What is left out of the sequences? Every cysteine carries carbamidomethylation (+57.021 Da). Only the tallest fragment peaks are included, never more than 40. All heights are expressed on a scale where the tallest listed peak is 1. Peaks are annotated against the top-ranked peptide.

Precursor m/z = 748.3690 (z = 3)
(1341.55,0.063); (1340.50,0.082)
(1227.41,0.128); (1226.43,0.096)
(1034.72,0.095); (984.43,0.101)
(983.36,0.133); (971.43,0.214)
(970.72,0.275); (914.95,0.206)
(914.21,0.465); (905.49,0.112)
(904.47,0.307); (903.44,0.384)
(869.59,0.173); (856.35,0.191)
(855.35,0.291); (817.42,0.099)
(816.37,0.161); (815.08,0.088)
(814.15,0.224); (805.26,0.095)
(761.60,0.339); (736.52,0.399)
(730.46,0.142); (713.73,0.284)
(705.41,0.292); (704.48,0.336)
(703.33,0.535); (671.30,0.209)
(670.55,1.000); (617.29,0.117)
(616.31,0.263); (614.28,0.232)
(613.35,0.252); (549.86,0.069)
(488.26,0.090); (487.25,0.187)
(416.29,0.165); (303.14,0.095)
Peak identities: 303.14 is b2, 416.29 is y3 or b3, 703.33 is b6, 713.73 is y11++, 914.21 is b15++ or y15++, 970.72 is y7, 971.43 is y16++
Top candidate: [Acetyl]-EMLTADNLDIDNM[Oxidation]RHKIR (unlikely); or ISPSTHEPLEM[Oxidation]TSSKSVSPGR (unlikely)
The fragments do not clearly separate these candidates.

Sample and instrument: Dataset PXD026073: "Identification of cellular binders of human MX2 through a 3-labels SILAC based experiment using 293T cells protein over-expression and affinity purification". The biological material was derived from Homo sapiens. The study searches for cellular proteins that bind the interferon-induced antiviral protein MX2 in human 293T cells. Tagged MX2, MX1, the MX2 R11-13A mutant, GFP or GFP fused to the MX2 amino-terminal domain, or empty vector were over-expressed in cells labelled by 3-plex SILAC, affinity purified, pooled and compared by binding protein ratios. Conditions of this sample: strain: 293T; material: cell lysate; extract: streptavidin affinity purification. Proteolysis was carried out with trypsin. Instrument = LTQ Orbitrap Velos. Fragments were measured at unit resolution, so match them within 0.5 m/z.